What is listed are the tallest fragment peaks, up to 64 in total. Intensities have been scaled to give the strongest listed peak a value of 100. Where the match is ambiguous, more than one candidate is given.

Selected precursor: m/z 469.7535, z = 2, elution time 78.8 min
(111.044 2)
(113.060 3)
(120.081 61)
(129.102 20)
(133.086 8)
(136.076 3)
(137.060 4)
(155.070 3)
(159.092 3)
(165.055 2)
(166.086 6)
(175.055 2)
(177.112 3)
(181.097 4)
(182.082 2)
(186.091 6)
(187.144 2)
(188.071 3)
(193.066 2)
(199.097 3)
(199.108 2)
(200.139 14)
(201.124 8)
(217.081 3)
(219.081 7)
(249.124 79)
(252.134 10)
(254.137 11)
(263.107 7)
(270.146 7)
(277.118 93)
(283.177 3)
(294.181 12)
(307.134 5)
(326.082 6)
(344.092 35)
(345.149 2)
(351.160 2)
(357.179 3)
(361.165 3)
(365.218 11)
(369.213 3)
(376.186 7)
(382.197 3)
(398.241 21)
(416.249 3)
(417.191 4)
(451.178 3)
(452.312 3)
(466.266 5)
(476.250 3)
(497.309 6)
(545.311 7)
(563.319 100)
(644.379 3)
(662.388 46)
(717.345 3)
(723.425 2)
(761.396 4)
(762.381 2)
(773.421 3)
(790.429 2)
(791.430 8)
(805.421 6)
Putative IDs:
#1 FEVPTAKF | 0.99
Mods: none; Elemental formula: C46H67N9O12; Mass error: +1.6 ppm; Intensity explained: 70%; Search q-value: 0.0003; Precursor neutral mass: 937.492 Da; Order not fixed by the main ion series: none
Peak labels: y_5 at 563.319, b_2 at 277.118, a_2 at 249.124, Imm-F at 120.081, y_6 at 662.388, internal-PTAK at 398.241, internal-AK at 200.139, y_2 at 294.181, y_3 at 365.218, internal-PTA-H2O at 252.134, y_7 at 791.430, y_5-H2O at 545.311, internal-PTA at 270.146, b_3 at 376.186, y_1 at 166.086, y_4 at 466.266, internal-PT-H2O at 181.097, internal-VPTA at 369.213, y_6-H2O at 644.379, b_7 at 773.421, internal-PT at 199.108

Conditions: The sample was obtained from Homo sapiens. The sample: material: primary tumor tissue (large intestine); clinical group: colorectal adenocarcinoma; extract: HLA class I peptides (W6/32 immunoprecipitation). The analysis was done without digesting the sample with a protease. Spectra from Orbitrap Ascend.